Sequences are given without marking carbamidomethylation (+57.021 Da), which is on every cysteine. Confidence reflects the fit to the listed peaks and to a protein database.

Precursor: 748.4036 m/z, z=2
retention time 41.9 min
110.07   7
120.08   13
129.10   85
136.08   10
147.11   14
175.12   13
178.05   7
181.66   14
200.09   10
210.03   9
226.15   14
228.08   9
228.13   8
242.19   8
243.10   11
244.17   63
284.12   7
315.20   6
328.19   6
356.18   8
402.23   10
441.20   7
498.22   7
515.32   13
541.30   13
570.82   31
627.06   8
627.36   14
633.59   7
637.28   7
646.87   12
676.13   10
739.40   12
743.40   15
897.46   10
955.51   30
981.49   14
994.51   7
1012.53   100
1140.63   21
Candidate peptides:
  [Formyl]-VDLKGPEVDISAPK	good
Modified residues: formylation on the N-terminus | Molecular formula: C66H110N16O23 | Calculated mass: 1494.7930 Da | Precursor error: -0.2 ppm | Intensity explained: 74% | Bond coverage: 9 of 13 | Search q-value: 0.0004 | Protein match: AHNAK nucleoprotein (Ahnak, E9Q616) | Location: 3055-3068 | Observed mass: 1494.793 Da | Residues whose order the peaks leave open: V1-D2, P6-D9
Peak labels:
m/z 1012.53: y(10)
m/z 129.10: y(1)-H2O
m/z 244.17: y(2)
m/z 570.82: y(11) 2+
m/z 955.51: y(9)
m/z 1140.63: y(11)
m/z 147.11: y(1)
m/z 981.49: b(9)
m/z 627.36: y(12) 2+
m/z 226.15: y(2)-H2O
m/z 515.32: y(5)
m/z 541.30: b(5)
m/z 739.40: precursor-H2O 2+
m/z 243.10: b(2)
m/z 402.23: y(4)
m/z 242.19: internal LK
m/z 356.18: b(3)
m/z 284.12: internal GPE
m/z 994.51: y(10)-H2O
m/z 441.20: internal PEVD
m/z 328.19: a(3)
m/z 315.20: y(3)

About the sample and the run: Species: Mus musculus. Sample details: material: keratinocytes; genotype: Cre-inducible TurboID-MAP3K1 transgenic. Protease used: trypsin. MS/MS on Orbitrap Eclipse, fragmentation by HCD.